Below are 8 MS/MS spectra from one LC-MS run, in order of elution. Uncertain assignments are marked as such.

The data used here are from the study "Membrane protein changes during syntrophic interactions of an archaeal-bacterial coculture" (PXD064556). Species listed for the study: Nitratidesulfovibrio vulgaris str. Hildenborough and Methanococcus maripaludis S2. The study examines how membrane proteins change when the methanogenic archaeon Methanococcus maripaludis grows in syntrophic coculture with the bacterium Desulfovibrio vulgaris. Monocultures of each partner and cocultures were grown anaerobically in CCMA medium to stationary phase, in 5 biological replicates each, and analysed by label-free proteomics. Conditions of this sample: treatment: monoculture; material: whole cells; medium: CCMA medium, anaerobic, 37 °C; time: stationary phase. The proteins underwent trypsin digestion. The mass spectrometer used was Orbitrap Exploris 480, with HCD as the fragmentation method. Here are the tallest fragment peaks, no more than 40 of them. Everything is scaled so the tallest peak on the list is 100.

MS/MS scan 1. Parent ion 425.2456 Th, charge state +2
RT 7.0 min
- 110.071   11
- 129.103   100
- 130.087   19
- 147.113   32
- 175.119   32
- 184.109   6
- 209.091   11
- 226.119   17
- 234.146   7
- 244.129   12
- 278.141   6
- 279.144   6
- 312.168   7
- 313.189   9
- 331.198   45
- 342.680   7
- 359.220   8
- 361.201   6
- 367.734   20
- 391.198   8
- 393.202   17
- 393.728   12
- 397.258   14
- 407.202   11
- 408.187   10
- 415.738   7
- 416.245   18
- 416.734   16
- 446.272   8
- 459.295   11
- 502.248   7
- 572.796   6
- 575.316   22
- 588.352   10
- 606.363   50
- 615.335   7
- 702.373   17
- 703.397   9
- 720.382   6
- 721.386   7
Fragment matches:
- y1-18, 129.103
- y5, 606.363
- y3, 331.198
- y1, 147.113
- y6(2+), 367.734
- y1-17, 130.087
- precursor-18(2+), 416.245
- b2-18, 226.119
- precursor-17(2+), 416.734
- b2, 244.129
- y4, 459.295
- y5-18, 588.352
- y3-18, 313.189
- y6-17(2+), 359.220
- b3, 391.198
- y2, 234.146
Call: DKFKPSK
Probability: 0.98
Protein match: Probable translation initiation factor IF-2 (infB, Q6M0I6)

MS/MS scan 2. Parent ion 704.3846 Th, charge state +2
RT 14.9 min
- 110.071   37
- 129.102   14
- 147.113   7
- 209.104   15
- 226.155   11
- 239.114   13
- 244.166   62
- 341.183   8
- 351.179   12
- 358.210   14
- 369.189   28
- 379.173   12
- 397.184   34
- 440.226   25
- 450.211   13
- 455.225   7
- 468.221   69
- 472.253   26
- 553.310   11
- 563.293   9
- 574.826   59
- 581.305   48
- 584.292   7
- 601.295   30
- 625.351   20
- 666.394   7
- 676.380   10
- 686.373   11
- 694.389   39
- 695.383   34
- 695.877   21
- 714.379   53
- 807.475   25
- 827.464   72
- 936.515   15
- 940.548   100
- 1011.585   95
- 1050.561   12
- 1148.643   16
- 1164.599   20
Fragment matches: no ion series assigned
Call: no reliable match

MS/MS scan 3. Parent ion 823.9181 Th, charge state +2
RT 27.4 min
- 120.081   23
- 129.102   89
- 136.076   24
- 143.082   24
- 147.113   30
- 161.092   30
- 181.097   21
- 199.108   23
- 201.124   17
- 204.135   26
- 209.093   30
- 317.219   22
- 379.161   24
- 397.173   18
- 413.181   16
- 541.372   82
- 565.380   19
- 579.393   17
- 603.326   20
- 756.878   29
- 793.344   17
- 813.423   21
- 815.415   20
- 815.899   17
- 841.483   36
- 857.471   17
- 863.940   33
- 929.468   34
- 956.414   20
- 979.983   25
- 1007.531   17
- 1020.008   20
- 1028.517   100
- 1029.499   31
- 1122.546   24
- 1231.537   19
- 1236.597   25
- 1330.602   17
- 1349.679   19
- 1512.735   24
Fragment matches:
- y1-18, 129.102
- y1, 147.113
- y2, 204.135
- imm Y, 136.076
- imm F, 120.081
- y3, 317.219
- b7, 956.414
- b9, 1231.537
- b6(2+), 397.173
- b6, 793.344
- b10, 1330.602
Call: RYETNEYFQVLGK
Probability: 0.90
Protein match: NAD binding site:FAD-dependent pyridine nucleotide-disulphide oxidoreductase (MMP1332, Q6LXL8)

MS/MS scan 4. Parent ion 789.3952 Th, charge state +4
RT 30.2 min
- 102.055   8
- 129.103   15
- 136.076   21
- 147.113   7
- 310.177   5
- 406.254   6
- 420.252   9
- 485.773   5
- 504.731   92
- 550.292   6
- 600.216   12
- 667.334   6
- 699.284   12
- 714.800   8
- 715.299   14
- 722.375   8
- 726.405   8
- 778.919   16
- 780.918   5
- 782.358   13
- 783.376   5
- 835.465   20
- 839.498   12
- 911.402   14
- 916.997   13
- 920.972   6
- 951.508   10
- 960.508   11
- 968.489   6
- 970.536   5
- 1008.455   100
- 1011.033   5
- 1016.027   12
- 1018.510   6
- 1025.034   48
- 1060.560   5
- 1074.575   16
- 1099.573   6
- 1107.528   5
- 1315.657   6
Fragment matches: no ion series assigned
Call: no confident match

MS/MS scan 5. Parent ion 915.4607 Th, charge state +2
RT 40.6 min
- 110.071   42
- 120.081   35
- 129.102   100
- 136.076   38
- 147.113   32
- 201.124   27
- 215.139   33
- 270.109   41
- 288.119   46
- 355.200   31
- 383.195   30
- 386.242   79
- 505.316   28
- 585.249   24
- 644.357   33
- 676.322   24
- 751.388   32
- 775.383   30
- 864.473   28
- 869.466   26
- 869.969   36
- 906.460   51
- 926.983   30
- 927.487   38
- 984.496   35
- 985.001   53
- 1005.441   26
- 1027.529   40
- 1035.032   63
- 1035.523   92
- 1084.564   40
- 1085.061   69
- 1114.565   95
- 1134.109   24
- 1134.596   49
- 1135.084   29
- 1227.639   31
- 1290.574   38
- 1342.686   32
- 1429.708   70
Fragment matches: no ion series assigned
Call: no confident match

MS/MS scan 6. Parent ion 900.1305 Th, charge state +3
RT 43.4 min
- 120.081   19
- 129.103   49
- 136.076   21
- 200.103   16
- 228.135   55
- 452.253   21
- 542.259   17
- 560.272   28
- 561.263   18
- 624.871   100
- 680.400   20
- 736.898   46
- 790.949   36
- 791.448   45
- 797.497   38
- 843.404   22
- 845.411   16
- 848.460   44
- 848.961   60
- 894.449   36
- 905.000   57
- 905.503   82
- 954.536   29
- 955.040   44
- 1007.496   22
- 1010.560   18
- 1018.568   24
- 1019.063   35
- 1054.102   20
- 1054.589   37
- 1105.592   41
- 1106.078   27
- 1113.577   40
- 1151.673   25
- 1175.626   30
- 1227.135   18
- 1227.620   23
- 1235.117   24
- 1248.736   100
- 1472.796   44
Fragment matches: no ion series assigned
Call: none found

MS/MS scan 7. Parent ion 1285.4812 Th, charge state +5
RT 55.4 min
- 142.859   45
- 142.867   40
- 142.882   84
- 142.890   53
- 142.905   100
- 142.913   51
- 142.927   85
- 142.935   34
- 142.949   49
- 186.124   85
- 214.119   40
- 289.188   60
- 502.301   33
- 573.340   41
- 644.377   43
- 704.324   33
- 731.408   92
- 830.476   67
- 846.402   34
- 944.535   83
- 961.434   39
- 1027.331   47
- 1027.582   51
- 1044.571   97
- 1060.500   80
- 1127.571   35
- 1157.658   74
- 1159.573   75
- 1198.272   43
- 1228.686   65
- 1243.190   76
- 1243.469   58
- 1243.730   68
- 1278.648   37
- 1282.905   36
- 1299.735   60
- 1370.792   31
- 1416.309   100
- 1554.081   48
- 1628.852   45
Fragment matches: no ion series assigned
Call: unknown

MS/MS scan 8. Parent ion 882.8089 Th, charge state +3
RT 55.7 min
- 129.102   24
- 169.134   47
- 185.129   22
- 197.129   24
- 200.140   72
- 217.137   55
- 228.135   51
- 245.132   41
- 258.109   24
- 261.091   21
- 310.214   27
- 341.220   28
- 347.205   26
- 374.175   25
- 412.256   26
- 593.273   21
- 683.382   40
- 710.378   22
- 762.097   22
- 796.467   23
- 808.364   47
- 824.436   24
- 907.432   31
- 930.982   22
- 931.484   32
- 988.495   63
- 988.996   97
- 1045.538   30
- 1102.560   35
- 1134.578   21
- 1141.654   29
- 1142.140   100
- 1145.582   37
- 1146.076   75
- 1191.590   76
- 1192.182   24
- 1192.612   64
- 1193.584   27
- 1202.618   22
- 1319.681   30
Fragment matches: no ion series assigned
Call: no reliable match
Several fragments fit a peptide of similar m/z: LMEPVILAGEALSNIDVDIDVKGGGIVSQMDATR (4+, m/z 882.46): b2 245.132, y3 347.205, b3 374.175, y5 593.273, b6 683.382, b7 796.467, y7 808.364, y8 907.432, y13 1319.681